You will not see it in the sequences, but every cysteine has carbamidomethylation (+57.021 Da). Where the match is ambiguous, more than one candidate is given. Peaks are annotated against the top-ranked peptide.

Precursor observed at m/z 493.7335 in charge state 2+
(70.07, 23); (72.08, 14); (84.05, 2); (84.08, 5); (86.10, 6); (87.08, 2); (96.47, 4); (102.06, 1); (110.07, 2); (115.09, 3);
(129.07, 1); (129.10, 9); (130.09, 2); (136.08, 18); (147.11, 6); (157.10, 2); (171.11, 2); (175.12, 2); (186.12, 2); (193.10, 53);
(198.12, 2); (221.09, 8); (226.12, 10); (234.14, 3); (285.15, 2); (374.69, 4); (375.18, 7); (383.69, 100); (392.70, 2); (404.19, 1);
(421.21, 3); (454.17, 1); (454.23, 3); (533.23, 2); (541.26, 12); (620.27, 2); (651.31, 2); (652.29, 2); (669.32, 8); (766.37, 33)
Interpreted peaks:
y1 +K	147.11
y2 +S	234.14
y4 +GY	454.23
y5 +S	541.26
y6 +Q	669.32
y7 +P	766.37
y7^2+	383.69
b2 +GY	221.09
b5 +PQS	533.23
y1-H2O	129.10
y1-NH3	130.09
y6-H2O	651.31
y6-NH3	652.29
y7-H2O^2+	374.69
y7-NH3^2+	375.18
a2	193.10
PQ-CO internal	198.12
PQ internal	226.12
PQSGYS internal	620.27
P immonium	70.07
Q-NH3 immonium	84.05
K-NH3 immonium	84.08
Y immonium	136.08
Shortlist: {"GYPQSGYSK": "firm"}
Mods: none
Mass error: +2.0 ppm
Bond coverage: 6 of 8
Protein match: Asp-1 (WBGene00278598, A0A454XVH1)
Location: 111-119
Organism: Pristionchus pacificus
Neutral mass: 985.452 Da
Order not fixed by the main ion series: G1-Y2, G6-Y7

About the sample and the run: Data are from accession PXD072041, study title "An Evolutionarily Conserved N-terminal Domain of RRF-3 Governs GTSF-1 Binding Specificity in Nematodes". The study's record names Caenorhabditis briggsae and Pristionchus pacificus. Sample conditions: material: whole animals (gravid adults); genotype: wild type; treatment: IgG control (rabbit IgG); time: adult; extract: immunoprecipitation. Protein digestion was performed with trypsin. Spectra were acquired by HCD fragmentation; the instrument was Q Exactive Plus.